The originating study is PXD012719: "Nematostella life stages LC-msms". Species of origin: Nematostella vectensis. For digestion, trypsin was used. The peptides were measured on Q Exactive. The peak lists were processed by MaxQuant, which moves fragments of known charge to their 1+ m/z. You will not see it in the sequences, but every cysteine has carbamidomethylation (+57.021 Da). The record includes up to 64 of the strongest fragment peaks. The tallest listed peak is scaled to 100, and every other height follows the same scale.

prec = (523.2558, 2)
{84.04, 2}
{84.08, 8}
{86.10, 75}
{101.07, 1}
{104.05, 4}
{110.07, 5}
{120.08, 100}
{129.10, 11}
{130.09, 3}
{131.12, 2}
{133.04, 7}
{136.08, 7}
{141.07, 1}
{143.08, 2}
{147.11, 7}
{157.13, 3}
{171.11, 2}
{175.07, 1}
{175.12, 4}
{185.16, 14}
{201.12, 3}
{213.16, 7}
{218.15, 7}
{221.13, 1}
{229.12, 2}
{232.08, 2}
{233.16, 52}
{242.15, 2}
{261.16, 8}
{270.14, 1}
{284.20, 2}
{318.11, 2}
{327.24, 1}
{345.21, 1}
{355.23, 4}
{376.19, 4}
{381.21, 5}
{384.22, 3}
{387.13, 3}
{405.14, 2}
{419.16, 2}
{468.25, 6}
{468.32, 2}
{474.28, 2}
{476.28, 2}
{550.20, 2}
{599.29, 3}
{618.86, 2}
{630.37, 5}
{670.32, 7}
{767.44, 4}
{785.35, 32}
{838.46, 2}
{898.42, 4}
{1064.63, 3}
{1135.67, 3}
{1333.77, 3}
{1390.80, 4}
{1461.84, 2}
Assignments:
mz,ion
120.08,imm(F)
86.10,imm(L/I)
233.16,a2
785.35,y7
129.10,y1-H2O
84.08,imm(K-NH3)
261.16,b2
670.32,y6
218.15,y2
136.08,imm(Y)
147.11,y1
468.25,y4
381.21,y3
376.19,b3
898.42,y8
104.05,imm(M)
599.29,y5
201.12,y2-NH3
130.09,y1-NH3
405.14,internal DAMS
318.11,internal DAM
229.12,internal LD
Best candidate: FLDAMSYAK [99%]
Formula: C48H72N10O14S
Intensity explained: 76%
From protein: Beta-hexosaminidase (NEMVEDRAFT_v1g237718, A7RET7)
Protein positions: 205-213
Precursor neutral mass: 1044.497 Da
Residues whose order the peaks leave open: none